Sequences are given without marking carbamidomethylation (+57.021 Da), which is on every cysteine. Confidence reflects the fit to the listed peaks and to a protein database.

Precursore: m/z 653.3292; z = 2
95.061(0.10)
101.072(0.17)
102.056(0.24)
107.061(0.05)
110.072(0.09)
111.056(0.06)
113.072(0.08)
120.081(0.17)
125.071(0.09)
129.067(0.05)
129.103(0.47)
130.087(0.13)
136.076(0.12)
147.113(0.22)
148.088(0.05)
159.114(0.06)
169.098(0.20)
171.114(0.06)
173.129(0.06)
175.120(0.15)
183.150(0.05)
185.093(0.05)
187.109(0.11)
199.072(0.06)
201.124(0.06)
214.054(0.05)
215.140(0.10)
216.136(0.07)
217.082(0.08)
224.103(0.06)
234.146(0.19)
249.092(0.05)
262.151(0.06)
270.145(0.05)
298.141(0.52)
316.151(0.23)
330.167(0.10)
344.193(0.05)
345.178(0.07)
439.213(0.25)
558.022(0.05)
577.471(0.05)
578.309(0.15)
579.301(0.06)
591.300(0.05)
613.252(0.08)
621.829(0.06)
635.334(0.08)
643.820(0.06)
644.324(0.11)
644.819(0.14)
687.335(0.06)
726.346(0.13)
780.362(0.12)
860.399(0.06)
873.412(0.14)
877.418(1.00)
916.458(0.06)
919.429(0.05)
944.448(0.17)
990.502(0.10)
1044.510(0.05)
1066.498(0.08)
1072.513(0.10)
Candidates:
* VSELPSDFQQR [confident]
PTMs: none
Intensity explained: 52%
Bonds covered: 6 of 10
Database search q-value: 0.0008
Neutral mass: 1304.644 Da
Annotated peaks: {"imm. Q": 101.07, "imm. E": 102.06, "imm. F": 120.08, "a2": 159.11, "b2-H2O": 169.10, "y1": 175.12, "int(PS)": 185.09, "b2": 187.11, "int(SE-H2O)": 199.07, "int(SE)": 217.08, "b3-H2O": 298.14, "b3": 316.15, "int(SEL)": 330.17, "y7++": 439.21, "y4": 578.31, "precursor-H2O++": 644.32, "precursor-NH3++": 644.82, "y6": 780.36, "y7-NH3": 860.40, "y7": 877.42, "y8": 990.50}

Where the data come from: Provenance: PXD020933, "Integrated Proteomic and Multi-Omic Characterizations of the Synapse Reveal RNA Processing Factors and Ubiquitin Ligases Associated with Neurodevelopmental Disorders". The study's record names Homo sapiens and Mus musculus. Recorded for this sample: material: cortex; genotype: wild type; treatment: immunoprecipitation with anti-CUL3; time: adult; extract: immunoprecipitate. The protease here was trypsin. Run on Q Exactive, fragmented with HCD.